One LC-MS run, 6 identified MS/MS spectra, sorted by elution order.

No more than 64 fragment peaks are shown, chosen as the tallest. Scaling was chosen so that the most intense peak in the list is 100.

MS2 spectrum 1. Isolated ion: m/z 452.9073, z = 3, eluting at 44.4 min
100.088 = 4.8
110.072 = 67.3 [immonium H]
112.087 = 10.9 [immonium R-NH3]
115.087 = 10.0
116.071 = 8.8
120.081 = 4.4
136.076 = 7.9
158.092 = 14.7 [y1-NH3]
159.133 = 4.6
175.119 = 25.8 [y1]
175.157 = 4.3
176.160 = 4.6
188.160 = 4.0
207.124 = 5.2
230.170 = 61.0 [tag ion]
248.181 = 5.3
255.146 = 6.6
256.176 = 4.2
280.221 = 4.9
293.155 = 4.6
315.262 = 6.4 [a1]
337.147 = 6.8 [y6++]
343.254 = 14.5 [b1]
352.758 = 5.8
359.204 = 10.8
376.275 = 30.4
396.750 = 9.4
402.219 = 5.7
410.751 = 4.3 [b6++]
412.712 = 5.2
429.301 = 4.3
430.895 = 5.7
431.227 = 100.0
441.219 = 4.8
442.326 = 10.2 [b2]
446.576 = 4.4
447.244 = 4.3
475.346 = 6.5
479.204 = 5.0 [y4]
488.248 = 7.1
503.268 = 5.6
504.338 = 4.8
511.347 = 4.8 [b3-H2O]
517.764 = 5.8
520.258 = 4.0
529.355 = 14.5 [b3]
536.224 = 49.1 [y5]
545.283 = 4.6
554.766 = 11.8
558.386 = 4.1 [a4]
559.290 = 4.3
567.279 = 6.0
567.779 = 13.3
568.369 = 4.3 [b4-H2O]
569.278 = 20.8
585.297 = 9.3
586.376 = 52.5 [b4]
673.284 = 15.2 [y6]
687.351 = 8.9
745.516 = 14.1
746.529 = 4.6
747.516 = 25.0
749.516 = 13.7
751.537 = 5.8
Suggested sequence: [TMT6plex]-LVSGPHGC[Carbamidomethyl]SGR isolated at M+1 (confidence 99%)

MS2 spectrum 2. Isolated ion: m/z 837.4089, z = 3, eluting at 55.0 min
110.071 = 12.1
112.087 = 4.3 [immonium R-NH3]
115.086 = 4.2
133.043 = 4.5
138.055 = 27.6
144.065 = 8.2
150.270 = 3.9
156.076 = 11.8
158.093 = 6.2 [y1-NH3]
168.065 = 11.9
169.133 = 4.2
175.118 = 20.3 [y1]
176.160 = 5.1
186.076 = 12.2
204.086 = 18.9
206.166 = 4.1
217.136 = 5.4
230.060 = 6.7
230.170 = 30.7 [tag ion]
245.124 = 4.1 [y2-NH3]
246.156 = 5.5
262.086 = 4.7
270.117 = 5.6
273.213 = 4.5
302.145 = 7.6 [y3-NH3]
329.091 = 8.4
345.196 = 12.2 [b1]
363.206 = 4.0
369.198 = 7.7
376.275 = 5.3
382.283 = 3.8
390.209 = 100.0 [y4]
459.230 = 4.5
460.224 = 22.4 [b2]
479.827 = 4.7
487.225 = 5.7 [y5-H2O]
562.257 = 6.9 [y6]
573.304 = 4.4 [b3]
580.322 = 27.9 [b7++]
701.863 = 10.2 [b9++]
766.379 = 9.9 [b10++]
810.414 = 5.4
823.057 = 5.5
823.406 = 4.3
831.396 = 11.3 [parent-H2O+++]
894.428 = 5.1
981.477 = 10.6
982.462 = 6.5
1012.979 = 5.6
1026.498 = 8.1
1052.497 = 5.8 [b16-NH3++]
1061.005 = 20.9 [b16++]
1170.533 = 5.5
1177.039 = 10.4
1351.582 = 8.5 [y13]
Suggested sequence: [TMT6plex]-DDLGK[TMT6plex]GDNEESTQTGN[Deamidated]AGSR (confidence 85%)

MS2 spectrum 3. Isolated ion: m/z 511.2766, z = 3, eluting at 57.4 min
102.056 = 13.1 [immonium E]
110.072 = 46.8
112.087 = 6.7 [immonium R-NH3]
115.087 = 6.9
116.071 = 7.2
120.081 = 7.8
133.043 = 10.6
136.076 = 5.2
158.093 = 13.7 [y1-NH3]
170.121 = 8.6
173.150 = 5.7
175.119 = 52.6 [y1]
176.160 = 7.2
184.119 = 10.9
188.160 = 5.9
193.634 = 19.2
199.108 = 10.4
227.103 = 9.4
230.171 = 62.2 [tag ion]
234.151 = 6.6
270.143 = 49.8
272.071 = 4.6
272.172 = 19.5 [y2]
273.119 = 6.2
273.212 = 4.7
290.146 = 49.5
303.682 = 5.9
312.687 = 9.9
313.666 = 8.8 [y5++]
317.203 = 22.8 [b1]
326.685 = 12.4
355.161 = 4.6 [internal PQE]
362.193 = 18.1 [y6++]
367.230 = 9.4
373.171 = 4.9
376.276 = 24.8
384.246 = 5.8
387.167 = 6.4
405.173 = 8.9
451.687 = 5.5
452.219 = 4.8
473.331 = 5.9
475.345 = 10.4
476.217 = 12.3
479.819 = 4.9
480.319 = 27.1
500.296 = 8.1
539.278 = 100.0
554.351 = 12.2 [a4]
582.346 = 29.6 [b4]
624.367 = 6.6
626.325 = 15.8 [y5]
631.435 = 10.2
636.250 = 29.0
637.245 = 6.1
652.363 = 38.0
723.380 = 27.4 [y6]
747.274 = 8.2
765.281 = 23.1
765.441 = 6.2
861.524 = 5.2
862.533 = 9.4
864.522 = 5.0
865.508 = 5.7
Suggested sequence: [TMT6plex]-SPPAPEPPQEPR isolated at M+1 (confidence 99%)

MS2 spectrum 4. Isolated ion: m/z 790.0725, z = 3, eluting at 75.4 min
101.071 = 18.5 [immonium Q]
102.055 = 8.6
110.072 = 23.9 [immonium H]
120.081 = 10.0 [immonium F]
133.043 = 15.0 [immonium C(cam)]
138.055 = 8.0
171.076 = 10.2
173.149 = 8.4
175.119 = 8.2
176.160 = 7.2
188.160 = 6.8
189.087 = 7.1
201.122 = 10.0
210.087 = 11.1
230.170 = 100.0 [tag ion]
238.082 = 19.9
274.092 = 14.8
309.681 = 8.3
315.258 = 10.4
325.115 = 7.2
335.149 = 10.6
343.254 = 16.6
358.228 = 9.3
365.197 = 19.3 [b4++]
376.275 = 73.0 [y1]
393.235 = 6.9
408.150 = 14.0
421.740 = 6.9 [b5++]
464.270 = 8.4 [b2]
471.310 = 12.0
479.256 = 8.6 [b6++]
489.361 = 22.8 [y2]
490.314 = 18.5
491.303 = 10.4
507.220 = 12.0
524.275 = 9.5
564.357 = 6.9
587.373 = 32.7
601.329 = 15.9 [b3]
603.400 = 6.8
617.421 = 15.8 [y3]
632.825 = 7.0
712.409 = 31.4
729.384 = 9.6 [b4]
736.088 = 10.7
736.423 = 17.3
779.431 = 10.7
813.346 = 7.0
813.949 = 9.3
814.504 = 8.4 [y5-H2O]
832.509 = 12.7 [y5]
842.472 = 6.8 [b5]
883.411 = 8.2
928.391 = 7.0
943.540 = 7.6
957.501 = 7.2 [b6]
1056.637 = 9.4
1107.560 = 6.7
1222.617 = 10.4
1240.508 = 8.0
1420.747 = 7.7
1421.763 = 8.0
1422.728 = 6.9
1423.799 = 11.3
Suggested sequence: [TMT6plex]-FSHQLN[Deamidated]SQGC[Carbamidomethyl]FSQQIK[TMT6plex] (confidence 98%)

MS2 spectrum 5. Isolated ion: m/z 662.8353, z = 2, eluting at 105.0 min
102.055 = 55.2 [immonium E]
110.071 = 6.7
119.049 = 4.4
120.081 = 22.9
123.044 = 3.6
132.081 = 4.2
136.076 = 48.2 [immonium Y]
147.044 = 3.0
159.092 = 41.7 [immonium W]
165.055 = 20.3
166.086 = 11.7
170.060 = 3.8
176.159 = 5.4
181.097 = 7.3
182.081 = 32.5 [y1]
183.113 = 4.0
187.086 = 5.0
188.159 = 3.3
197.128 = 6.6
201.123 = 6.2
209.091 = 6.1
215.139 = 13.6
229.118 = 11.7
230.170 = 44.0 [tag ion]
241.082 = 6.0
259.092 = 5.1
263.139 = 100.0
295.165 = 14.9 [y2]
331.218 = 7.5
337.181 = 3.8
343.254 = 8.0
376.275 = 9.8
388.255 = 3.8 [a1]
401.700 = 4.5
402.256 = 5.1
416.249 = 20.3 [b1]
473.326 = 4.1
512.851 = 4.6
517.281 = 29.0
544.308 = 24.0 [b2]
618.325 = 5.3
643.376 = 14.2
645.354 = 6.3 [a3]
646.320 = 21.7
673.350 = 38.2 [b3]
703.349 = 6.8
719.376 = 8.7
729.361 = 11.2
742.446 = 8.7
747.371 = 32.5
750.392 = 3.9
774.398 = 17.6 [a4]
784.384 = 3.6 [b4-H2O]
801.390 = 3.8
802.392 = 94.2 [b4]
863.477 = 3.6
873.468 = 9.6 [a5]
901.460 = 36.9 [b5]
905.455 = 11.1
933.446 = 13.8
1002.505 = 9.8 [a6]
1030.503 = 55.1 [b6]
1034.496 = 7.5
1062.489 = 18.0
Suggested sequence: [TMT6plex]-WQEEVELY (confidence 99%)

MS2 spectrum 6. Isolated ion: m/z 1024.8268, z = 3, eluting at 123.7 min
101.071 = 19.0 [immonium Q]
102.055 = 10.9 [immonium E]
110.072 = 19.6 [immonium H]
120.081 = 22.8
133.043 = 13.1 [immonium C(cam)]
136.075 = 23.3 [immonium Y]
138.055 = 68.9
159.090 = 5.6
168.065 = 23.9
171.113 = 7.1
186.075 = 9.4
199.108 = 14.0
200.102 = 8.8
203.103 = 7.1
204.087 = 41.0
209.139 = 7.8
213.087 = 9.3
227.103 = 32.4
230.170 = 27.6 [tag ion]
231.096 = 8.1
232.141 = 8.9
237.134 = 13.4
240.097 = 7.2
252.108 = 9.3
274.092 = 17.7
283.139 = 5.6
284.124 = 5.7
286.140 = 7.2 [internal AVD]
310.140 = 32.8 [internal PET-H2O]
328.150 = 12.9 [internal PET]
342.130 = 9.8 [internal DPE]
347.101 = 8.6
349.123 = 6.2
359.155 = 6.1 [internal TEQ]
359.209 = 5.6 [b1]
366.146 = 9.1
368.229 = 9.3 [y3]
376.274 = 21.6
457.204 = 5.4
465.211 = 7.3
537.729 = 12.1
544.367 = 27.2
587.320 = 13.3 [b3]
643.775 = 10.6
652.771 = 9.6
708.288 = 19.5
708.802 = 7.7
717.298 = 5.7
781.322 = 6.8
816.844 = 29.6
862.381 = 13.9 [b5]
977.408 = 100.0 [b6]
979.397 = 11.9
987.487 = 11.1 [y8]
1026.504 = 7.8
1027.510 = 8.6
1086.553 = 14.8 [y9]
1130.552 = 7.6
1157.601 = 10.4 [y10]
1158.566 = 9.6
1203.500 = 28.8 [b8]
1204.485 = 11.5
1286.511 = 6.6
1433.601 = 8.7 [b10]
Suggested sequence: [TMT6plex]-ELDC[Carbamidomethyl]DDPETEQAALVAVDYINNHVL (confidence 90%)

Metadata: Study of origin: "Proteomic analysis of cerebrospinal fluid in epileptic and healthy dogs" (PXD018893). The material is from Canis lupus familiaris. Cerebrospinal fluid proteomes of healthy dogs, dogs with idiopathic epilepsy with or without antiepileptic medication, and dogs with seizures due to structural brain abnormalities were compared. Individual samples were TMT-labelled and multiplexed with a pooled internal standard. Sample details: material: cerebrospinal fluid. Peptides were produced with trypsin as the protease. Spectra were acquired on Q Exactive Plus.